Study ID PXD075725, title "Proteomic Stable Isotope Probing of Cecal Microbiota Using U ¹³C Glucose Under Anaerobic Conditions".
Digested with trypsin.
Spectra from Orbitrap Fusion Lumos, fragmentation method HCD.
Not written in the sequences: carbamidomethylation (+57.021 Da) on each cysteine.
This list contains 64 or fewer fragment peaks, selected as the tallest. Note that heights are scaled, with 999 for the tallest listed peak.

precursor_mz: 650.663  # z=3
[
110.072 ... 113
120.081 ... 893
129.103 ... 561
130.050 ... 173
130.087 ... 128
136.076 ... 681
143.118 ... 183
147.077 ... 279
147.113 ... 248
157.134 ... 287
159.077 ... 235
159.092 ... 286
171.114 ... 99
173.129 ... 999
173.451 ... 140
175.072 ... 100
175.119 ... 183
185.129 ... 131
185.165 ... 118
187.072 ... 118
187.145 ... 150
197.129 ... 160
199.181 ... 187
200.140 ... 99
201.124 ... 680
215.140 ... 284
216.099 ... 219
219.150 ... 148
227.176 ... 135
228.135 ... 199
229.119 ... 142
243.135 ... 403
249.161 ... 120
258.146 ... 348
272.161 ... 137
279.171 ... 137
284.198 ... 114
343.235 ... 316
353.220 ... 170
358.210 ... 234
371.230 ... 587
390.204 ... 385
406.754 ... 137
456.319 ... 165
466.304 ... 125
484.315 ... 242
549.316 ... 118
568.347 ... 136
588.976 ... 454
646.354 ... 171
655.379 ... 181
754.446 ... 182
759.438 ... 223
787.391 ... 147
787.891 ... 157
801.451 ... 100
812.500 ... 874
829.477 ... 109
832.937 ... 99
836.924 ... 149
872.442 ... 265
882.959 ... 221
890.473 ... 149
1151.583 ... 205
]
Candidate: SQVDQQINFMINQLGSK
Confidence: 0.90
Other possibilities: -
Calculated mass: 1948.9677 Da
Cleavages seen: 6 of 16
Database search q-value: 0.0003
Neutral mass: 1948.967 Da
Fragment annotation: imm F (120.081), y1-H2O (129.103), y5-NH3^2 (258.146), y1 (147.113), y7 (759.438), b2 (216.099), y10 (1151.583), y6 (646.354), y8 (890.473), y1-NH3 (130.087)